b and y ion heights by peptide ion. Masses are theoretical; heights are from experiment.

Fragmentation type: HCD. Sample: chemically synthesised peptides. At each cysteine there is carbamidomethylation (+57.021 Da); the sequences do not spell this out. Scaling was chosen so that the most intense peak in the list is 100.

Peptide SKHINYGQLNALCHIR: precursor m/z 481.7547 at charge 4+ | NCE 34
[175.119, 67] [y1]
[213.135, 3] [y3++]
[216.134, 8] [b2]
[288.203, 18] [y2]
[290.664, 5] [b5++]
[293.150, 10] [y4++]
[349.692, 19] [y5++]
[353.193, 9] [b3]
[372.195, 2] [b6++]
[385.211, 16] [y6++]
[400.706, 10] [b7++]
[425.262, 39] [y3]
[442.232, 18] [y7++]
[464.735, 15] [b8++]
[466.277, 12] [b4]
[498.774, 15] [y8++]
[521.277, 14] [b9++]
[546.272, 3] [b14+++]
[562.803, 3] [y9++]
[570.295, 6] [y14+++]
[578.299, 11] [b10++]
[580.320, 10] [b5]
[585.293, 100] [y4]
[591.314, 10] [y10++]
[670.359, 5] [b12++]
[698.377, 45] [y5]
[743.383, 11] [b6]
[769.414, 34] [y6]
[800.405, 6] [b7]
[883.457, 26] [y7]
[928.464, 7] [b8]
[996.541, 10] [y8]

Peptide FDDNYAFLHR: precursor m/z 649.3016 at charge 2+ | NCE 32
[175.119, 32] [y1]
[263.103, 23] [b2]
[312.178, 32] [y2]
[322.187, 1] [y5++]
[378.130, 16] [b3]
[403.719, 3] [y6++]
[425.262, 31] [y3]
[460.741, 3] [y7++]
[492.173, 9] [b4]
[518.254, 5] [y8++]
[572.330, 58] [y4]
[575.767, 6] [y9++]
[643.367, 100] [y5]
[655.236, 7] [b5]
[726.273, 2] [b6]
[806.431, 37] [y6]
[873.341, 1] [b7]
[920.474, 21] [y7]
[1035.501, 28] [y8]
[1123.484, 1] [b9]
[1150.528, 17] [y9]

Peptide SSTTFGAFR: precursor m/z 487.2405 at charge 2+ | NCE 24
[175.071, 33] [b2]
[175.119, 5] [y1]
[276.119, 5] [b3]
[299.161, 10] [y5++]
[322.187, 10] [y2]
[349.685, 12] [y6++]
[377.167, 8] [b4]
[393.224, 11] [y3]
[400.208, 28] [y7++]
[443.725, 4] [y8++]
[450.246, 100] [y4]
[524.235, 6] [b5]
[597.314, 100] [y5]
[698.362, 79] [y6]
[799.410, 38] [y7]
[886.442, 4] [y8]